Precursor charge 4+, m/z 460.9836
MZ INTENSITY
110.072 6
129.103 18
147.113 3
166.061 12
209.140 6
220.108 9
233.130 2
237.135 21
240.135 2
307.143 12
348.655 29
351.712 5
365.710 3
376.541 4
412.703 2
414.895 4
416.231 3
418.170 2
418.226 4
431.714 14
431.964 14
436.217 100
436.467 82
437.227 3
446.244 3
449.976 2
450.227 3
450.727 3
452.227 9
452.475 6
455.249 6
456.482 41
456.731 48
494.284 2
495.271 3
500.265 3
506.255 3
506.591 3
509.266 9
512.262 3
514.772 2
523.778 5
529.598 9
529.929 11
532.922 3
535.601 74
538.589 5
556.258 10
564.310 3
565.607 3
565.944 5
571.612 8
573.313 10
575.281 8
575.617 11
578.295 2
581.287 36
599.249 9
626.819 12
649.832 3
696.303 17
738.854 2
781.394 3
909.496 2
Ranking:
1. VHSRIHTGEKPYEC[Carbamidomethyl]K - 99%
Modifications: carbamidomethylation on C14
Formula: C79H125N25O24S
Calculated mass: 1839.9050 Da
Explained intensity: 74%
Backbone bonds with an ion: 10 of 14
Order not shown by the fragments: R4-H6, G8-E9, Y12-E13
Fragment annotation:
147.11  y1
307.14  y2
599.25  y4
696.30  y5
348.66  y5 2+
412.70  y6 2+
556.26  y9 2+
506.59  y12 3+
535.60  y13 3+
581.29  y14 3+
436.22  y14 4+
237.14  b2
365.71  b6 2+
416.23  b7 2+
509.27  b9 2+
573.31  b10 2+
414.90  b11 3+
512.26  b13 3+
565.61  b14 3+
129.10  y1-H2O
500.27  b9-H2O 2+
564.31  b10-H2O 2+
209.14  a2
456.48  precursor-H2O 4+
456.73  precursor-NH3 4+
494.28  HSRI internal
110.07  immonium H
436.47  y14 4+ isotope
565.94  b14 3+ isotope

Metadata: Fragmentation was carried out by HCD. These are synthetic peptides, not a digest.